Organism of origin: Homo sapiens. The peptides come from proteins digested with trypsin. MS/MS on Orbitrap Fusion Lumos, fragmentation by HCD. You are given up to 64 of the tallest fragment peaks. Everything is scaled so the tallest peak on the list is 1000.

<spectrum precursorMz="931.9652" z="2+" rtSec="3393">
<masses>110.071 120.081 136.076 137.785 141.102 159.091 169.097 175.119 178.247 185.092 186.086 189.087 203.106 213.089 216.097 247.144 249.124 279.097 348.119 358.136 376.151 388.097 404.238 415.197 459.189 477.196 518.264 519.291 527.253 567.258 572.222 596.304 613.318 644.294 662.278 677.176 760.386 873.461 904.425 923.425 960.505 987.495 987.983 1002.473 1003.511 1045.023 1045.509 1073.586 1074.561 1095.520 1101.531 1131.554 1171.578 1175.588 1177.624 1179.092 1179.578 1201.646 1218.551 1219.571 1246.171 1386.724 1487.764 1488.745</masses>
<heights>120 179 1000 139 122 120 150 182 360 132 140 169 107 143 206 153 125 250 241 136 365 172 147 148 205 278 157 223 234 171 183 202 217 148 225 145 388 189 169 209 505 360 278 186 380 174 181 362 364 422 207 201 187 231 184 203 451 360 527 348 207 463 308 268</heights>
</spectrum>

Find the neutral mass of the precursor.
1861.916 Da; that is (m/z − 1.00728) times 2.

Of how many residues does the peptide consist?
Peptide length = 16 residues.

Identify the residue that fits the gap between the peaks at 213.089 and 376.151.
Observed difference: 163.062. Matching residue: tyrosine (Y). Residue mass: 163.063.

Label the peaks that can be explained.
613.318 y5
760.386 y6 +F
873.461 y7 +L
960.505 y8 +S
1073.586 y9 +I
1201.646 y10 +Q
1386.724 y12 +GQ
1487.764 y13 +T
213.089 b2 +DP
376.151 b3 +Y
477.196 b4 +T
662.278 b6 +GQ
358.136 b3-H2O
459.189 b4-H2O
185.092 a2
120.081 imm(F)
136.076 imm(Y)

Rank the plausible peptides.
DPYTGQQISLFQAMQK[Label:13C(6)15N(2)] (confidence 99%)

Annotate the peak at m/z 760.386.
What appears at m/z 760.386 is y6, namely the last 6 residues (FQAMQK), charge 1+.

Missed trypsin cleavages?
None present.